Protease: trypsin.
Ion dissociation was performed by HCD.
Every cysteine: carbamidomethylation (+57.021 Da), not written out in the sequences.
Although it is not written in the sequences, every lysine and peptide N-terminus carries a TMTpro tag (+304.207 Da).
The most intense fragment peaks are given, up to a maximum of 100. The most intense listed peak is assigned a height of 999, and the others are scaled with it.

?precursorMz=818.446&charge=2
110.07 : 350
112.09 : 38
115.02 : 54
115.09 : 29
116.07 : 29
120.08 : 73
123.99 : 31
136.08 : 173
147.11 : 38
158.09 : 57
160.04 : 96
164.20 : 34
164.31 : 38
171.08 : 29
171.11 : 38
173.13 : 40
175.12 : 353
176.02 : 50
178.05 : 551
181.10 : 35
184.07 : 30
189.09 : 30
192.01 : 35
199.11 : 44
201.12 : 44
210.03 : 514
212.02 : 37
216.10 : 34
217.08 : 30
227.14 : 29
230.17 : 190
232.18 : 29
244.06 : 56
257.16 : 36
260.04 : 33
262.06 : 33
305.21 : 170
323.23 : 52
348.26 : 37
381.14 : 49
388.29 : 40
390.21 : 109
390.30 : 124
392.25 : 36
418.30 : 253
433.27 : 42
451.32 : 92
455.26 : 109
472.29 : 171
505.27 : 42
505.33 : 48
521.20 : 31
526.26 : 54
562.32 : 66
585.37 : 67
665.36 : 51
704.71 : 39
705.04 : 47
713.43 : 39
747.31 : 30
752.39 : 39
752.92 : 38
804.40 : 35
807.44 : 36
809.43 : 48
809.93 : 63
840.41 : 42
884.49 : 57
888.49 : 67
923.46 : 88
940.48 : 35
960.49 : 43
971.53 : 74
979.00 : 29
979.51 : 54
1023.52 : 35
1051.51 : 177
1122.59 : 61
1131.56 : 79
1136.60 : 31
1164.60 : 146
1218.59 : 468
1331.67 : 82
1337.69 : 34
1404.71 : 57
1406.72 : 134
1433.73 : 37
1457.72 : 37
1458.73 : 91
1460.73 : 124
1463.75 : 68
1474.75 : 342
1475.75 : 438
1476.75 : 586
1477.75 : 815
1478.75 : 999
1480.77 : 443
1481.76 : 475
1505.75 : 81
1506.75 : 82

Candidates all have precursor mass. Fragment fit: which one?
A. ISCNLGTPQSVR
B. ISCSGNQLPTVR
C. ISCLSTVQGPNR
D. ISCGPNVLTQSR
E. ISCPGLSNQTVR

Choice B, ISCSGNQLPTVR. Matching the b and y ions to the spectrum gives 7 for A, 15 for B, 7 for C, 8 for D and 7 for E.

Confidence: firm, 99%
Identified fragments: y1 = 175.12; y4 = 472.29; y5 = 585.37; y6 = 713.43; y8 = 884.49; y9 = 971.53; y10 = 1131.56; y11 = 1218.59; b1 = 418.30; b2 = 505.33; b3 = 665.36; b4 = 752.39; b6 = 923.46; b7 = 1051.51; b8 = 1164.60; y1-NH3 = 158.09; y2-NH3 = 257.16; y4-NH3 = 455.26; a1 = 390.30; a7 = 1023.52; a8 = 1136.60; precursor-NH3^2 = 809.93; imm(R-NH3) = 112.09; whole tag = 305.21